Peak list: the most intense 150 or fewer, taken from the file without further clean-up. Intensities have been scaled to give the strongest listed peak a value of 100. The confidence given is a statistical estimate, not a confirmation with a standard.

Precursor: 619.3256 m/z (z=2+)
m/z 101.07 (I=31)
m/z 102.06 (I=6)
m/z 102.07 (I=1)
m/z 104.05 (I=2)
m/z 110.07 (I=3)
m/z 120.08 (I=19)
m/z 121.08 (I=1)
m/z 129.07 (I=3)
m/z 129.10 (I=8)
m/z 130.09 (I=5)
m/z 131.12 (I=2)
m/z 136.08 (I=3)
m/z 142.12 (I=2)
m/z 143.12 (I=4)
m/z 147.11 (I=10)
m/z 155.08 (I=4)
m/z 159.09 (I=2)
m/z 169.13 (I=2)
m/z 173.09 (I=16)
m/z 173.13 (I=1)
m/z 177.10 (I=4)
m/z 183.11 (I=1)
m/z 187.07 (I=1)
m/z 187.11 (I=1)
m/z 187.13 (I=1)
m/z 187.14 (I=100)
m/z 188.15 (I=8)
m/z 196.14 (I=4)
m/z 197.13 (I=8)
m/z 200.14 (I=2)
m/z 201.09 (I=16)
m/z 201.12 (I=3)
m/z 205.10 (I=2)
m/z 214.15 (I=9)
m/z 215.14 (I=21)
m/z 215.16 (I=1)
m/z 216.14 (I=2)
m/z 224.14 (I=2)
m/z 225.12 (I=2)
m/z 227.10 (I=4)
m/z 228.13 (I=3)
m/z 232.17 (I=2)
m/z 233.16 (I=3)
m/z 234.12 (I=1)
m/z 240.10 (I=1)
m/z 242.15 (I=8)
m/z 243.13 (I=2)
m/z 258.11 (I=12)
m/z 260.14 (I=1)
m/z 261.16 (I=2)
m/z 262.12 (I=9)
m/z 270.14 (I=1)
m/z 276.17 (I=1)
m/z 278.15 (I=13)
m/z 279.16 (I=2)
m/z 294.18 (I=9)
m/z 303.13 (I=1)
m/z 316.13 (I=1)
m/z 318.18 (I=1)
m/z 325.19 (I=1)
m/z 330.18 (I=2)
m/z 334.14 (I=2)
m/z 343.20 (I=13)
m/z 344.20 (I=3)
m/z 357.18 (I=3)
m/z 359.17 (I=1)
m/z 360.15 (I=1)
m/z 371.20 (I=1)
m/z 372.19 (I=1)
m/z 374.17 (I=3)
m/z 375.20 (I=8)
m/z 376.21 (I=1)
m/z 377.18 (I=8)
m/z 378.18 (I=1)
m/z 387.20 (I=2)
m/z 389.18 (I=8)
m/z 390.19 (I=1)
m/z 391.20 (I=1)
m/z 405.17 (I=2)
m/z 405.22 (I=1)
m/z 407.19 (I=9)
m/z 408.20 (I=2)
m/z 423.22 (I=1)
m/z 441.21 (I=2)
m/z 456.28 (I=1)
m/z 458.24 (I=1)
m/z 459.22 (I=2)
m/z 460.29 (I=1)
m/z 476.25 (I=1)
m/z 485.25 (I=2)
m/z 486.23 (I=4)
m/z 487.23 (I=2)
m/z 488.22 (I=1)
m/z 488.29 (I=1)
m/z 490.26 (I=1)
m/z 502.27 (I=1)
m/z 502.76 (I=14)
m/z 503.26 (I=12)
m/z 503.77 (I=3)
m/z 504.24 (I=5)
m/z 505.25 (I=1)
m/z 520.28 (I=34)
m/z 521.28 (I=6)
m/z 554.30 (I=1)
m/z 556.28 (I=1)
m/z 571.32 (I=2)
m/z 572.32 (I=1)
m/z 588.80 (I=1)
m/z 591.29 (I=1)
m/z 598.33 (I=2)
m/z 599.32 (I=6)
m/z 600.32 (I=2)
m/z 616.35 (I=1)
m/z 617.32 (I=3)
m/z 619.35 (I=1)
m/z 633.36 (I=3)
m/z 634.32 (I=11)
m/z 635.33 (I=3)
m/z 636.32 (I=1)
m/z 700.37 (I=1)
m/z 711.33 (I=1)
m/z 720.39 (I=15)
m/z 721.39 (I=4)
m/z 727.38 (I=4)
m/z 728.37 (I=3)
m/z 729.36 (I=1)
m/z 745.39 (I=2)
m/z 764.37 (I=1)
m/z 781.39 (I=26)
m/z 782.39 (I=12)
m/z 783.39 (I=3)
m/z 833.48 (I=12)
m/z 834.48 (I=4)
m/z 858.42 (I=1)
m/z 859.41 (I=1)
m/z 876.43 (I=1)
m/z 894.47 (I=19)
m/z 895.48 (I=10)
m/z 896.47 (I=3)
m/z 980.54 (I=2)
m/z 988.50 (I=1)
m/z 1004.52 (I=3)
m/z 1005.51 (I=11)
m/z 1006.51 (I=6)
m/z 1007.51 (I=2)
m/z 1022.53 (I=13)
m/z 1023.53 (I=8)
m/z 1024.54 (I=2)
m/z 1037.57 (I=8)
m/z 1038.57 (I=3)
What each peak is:
m/z 147.11: y1
m/z 294.18: y2
m/z 423.22: y3
m/z 520.28: y4
m/z 633.36: y5
m/z 720.39: y6
m/z 833.48: y7
m/z 980.54: y8
m/z 1037.57: y9
m/z 201.09: b2
m/z 258.11: b3
m/z 129.10: y1-H2O
m/z 130.09: y1-NH3
m/z 276.17: y2-H2O
m/z 405.22: y3-H2O
m/z 502.27: y4-H2O
m/z 240.10: b3-H2O
m/z 700.37: b7-H2O
m/z 173.09: a2
m/z 316.13: internal EGF-H2O
m/z 318.18: internal GFI
m/z 334.14: internal EGF
m/z 374.17: internal PEF
m/z 102.06: imm E
m/z 120.08: imm F
m/z 121.08: imm F isotope
m/z 521.28: y4 isotope
m/z 721.39: y6 isotope
m/z 834.48: y7 isotope
m/z 1038.57: y9 isotope
Peptide call: AEGFISLPEFK (confidence 99%)
Calculated monoisotopic mass: 1236.6390 Da | Error: -1.9 ppm | Neutral mass: 1236.637 Da

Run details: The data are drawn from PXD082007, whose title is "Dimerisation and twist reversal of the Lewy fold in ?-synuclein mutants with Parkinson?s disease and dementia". The sample comes from Homo sapiens. Conditions of this sample: material: brain; extract: sarkosyl-insoluble fraction; method: label-free LC-MS/MS, Q Exactive Plus. Protease used: trypsin. Fragmentation = HCD.